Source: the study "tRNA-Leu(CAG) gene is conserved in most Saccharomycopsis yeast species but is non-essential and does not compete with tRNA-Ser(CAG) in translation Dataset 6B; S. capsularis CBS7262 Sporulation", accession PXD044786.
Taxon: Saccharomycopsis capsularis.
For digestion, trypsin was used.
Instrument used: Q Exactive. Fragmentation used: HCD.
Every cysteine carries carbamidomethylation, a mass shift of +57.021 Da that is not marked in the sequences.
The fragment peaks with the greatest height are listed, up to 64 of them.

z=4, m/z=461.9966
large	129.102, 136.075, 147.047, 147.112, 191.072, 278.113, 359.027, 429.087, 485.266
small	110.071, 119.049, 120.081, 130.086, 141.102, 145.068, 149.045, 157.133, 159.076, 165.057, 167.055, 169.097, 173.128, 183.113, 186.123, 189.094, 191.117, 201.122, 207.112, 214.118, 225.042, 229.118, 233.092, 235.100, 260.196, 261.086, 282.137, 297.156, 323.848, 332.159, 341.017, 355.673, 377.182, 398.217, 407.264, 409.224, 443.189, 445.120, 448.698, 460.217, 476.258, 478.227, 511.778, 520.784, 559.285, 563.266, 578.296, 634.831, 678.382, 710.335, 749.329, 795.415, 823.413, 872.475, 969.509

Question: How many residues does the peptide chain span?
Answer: Peptide length = 16 residues.

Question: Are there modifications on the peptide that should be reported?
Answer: The answer is no.

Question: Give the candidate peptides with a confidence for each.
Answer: YNVTVIDAPGHRDFIK - high

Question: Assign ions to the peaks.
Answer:
m/z 110.071: immonium H
m/z 120.081: immonium F
m/z 129.102: y1-H2O
m/z 130.086: y1-NH3
m/z 136.075: immonium Y
m/z 147.112: y1
m/z 260.196: y2
m/z 261.086: b2-NH3
m/z 278.113: b2
m/z 323.848: y8+++
m/z 377.182: b3
m/z 407.264: y3
m/z 460.217: b4-H2O
m/z 476.258: y8-H2O++
m/z 478.227: b4
m/z 485.266: y8++
m/z 511.778: y9-H2O++
m/z 520.784: y9++
m/z 559.285: b5-H2O
m/z 563.266: int. PGHRD
m/z 578.296: y10++
m/z 710.335: int. PGHRDF
m/z 872.475: y7